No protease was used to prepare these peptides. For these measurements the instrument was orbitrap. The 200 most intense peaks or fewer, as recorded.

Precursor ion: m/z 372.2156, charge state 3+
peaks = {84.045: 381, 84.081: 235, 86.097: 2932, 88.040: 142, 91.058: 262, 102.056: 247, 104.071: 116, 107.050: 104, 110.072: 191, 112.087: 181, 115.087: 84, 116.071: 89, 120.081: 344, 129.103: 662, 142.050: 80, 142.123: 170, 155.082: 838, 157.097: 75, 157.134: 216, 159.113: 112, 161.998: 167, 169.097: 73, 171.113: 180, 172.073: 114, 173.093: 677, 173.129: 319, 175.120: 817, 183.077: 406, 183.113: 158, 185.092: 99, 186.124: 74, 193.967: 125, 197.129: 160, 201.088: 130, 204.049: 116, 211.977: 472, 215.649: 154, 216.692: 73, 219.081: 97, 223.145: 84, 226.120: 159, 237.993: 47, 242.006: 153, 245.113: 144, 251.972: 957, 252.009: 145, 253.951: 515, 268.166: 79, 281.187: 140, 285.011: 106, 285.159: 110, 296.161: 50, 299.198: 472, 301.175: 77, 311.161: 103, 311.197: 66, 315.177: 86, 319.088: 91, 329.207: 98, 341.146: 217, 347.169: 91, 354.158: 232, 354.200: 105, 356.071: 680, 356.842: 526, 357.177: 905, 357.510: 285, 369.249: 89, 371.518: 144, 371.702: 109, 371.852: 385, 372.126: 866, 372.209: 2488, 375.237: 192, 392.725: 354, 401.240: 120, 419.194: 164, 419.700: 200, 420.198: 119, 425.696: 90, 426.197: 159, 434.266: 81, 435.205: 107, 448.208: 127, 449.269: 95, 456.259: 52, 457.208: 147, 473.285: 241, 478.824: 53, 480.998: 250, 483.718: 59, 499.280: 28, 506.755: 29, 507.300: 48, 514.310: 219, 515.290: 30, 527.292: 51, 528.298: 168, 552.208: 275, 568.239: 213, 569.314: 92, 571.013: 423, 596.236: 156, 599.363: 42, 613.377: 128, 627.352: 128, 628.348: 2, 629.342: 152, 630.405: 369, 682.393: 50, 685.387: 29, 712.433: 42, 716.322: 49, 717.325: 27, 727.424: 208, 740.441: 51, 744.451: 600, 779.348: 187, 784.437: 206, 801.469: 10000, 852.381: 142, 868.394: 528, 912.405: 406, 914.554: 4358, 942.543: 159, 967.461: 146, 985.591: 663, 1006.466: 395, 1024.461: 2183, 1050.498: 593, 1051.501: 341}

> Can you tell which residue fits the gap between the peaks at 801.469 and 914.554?
Observed difference: 113.085. Matching residue: leucine or isoleucine (L/I). Residue mass: 113.084.

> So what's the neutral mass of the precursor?
1113.625 Da, which is the difference m/z − 1.00728 multiplied by 3.

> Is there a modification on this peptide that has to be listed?
No, none to report.

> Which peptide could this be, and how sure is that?
EALGNVRTVR
Confidence: 0.99

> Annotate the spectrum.
- immonium E-18, 84.045
- immonium L/I, 86.097
- a1, 102.056
- immonium R-17, 112.087
- LG internal, 171.113
- GN internal, 172.073
- a2, 173.093
- y1, 175.120
- b2-18, 183.077
- b2, 201.088
- LGN internal, 285.159
- b3-18, 296.161
- y3, 375.237
- y7-17^2+, 392.725
- y7^2+, 401.240
- y8-17^2+, 449.269
- y4-17, 514.310
- y5-17, 613.377
- y5, 630.405
- y6-17, 727.424
- y6, 744.451
- y7-17, 784.437
- y7, 801.469
- y8, 914.554
- y9, 985.591

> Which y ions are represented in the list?
y1, y3, y5, y6, y7, y8 and y9.

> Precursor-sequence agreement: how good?
The m/z should be 372.2158 in theory, so the error is -0.4 ppm.

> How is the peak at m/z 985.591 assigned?
The peak at m/z 985.591 is assigned to y9, which represents the last 9 residues (ALGNVRTVR), charge 1+.